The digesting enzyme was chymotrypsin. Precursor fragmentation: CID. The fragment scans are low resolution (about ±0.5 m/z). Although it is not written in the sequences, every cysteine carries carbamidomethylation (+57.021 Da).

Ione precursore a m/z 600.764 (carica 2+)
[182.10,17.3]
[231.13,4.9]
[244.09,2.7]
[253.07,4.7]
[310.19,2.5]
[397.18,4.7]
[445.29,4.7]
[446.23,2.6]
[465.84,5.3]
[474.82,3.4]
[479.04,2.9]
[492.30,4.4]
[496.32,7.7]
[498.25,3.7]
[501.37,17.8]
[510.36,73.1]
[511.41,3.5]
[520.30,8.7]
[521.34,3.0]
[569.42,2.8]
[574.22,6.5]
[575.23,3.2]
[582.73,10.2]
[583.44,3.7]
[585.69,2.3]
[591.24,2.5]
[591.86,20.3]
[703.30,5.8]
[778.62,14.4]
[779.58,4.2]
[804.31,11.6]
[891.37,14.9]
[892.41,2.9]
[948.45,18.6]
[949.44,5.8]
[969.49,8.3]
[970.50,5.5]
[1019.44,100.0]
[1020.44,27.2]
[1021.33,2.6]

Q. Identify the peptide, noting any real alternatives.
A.
  KGVCEETSGAY | 99%

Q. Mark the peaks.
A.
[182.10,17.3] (y1)
[231.13,4.9] (none)
[244.09,2.7] (none)
[253.07,4.7] (y2)
[310.19,2.5] (y3)
[397.18,4.7] (y4)
[445.29,4.7] (b4)
[446.23,2.6] (none)
[465.84,5.3] (none)
[474.82,3.4] (none)
[479.04,2.9] (none)
[492.30,4.4] (none)
[496.32,7.7] (none)
[498.25,3.7] (y5)
[501.37,17.8] (b10-H2O 2+)
[510.36,73.1] (b10 2+)
[511.41,3.5] (none)
[520.30,8.7] (none)
[521.34,3.0] (none)
[569.42,2.8] (none)
[574.22,6.5] (b5)
[575.23,3.2] (b5 M+1)
[582.73,10.2] (none)
[583.44,3.7] (none)
[585.69,2.3] (none)
[591.24,2.5] (none)
[591.86,20.3] (precursor-H2O 2+)
[703.30,5.8] (b6)
[778.62,14.4] (none)
[779.58,4.2] (none)
[804.31,11.6] (b7)
[891.37,14.9] (b8)
[892.41,2.9] (b8 M+1)
[948.45,18.6] (b9)
[949.44,5.8] (b9 M+1)
[969.49,8.3] (none)
[970.50,5.5] (none)
[1019.44,100.0] (b10)
[1020.44,27.2] (b10 M+1)
[1021.33,2.6] (none)

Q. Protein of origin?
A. Protein AMBP (AMBP, P02760), residues 88 to 98.

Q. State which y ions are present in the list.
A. y1, y2, y3, y4 and y5.

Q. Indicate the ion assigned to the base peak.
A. At m/z 1019.44: b10, corresponding to the first 10 residues (KGVCEETSGA), charge 1+.